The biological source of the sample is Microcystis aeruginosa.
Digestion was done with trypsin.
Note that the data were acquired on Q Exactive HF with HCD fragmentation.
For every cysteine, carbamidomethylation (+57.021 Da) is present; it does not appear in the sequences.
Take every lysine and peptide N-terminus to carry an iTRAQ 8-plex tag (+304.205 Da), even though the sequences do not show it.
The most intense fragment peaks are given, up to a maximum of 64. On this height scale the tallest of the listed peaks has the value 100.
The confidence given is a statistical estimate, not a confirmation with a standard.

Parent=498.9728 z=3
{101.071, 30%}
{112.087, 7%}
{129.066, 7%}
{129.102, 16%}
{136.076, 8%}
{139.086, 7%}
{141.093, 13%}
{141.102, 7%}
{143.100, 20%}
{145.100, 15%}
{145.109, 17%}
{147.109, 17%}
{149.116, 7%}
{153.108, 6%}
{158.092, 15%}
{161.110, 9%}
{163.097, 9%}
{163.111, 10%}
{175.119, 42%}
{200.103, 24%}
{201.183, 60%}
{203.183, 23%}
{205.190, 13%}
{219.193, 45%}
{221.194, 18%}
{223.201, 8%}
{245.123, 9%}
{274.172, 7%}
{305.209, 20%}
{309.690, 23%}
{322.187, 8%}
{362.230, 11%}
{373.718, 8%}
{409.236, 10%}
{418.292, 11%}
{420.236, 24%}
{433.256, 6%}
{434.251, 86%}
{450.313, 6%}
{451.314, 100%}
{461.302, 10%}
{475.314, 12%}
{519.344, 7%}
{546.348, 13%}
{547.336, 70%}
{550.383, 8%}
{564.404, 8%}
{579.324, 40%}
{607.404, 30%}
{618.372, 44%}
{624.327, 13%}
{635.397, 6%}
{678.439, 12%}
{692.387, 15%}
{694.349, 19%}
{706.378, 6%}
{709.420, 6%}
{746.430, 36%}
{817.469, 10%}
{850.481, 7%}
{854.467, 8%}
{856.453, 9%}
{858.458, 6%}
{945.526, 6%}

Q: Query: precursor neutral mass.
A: The neutral mass is 1493.897 Da, from (m/z − 1.00728) × 3.

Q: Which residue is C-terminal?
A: It is lysine (K).

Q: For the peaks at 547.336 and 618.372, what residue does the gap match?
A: The distance between the peaks is 71.036, which fits the residue mass of alanine (A), 71.037.

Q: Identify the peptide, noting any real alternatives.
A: EIAQAAGVK
P(correct): 99%

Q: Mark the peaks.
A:
- y(1), 451.314
- y(2), 550.383
- y(3), 607.404
- y(4), 678.439
- b(1), 434.251
- b(2), 547.336
- b(3), 618.372
- b(4), 746.430
- b(5), 817.469
- b(7), 945.526
- a(2), 519.344
- int AAG, 200.103
- immonium Q, 101.071
- cleaved tag, 305.209